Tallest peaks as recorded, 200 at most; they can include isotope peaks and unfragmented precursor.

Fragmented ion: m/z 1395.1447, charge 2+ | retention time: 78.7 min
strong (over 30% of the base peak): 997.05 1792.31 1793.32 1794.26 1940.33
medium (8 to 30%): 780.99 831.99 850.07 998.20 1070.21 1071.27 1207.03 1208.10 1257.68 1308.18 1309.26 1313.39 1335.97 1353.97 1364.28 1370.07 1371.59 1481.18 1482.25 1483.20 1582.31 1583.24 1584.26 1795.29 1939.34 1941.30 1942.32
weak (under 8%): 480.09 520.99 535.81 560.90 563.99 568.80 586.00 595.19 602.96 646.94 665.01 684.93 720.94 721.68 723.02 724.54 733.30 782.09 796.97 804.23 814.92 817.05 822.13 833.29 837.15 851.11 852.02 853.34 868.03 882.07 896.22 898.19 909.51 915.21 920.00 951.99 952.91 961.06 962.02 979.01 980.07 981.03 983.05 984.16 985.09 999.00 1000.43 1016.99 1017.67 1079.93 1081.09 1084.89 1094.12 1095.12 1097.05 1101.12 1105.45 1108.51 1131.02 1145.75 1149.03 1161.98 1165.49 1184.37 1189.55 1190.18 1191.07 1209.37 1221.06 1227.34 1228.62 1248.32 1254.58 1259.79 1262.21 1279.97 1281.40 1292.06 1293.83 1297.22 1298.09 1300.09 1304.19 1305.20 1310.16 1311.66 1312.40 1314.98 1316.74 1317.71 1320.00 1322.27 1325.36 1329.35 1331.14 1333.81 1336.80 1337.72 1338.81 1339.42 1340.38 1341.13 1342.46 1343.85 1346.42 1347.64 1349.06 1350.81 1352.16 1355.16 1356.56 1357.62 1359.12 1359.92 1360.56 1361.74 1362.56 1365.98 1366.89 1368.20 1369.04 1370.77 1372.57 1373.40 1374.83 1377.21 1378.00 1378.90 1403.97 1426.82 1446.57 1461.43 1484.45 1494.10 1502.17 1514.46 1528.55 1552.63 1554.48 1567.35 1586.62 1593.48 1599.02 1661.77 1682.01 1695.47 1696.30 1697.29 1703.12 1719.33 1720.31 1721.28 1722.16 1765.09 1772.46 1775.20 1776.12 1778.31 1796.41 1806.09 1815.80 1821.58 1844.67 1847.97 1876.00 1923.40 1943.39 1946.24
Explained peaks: 480.09 y4, 595.19 y5, 723.02 a6, 780.99 y6, 782.09 y6 13C, 822.13 a7, 831.99 b7-H2O, 850.07 b7, 851.11 b7 13C, 896.22 y7, 997.05 b8, 998.20 b8 13C, 1070.21 y9, 1308.18 b11, 1582.31 y14
Sequence: FEGQC[+57.0215]EVFPITSPNISSDWDGIYK
Assignment confidence: 99%
Calculated monoisotopic mass: 2788.2690 Da
Matched intensity: 13%
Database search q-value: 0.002
Precursor neutral mass: 2788.275 Da

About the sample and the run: Digestion of the proteins employed trypsin. The fragments were produced by CID. Fragment m/z values are accurate only to about 0.5.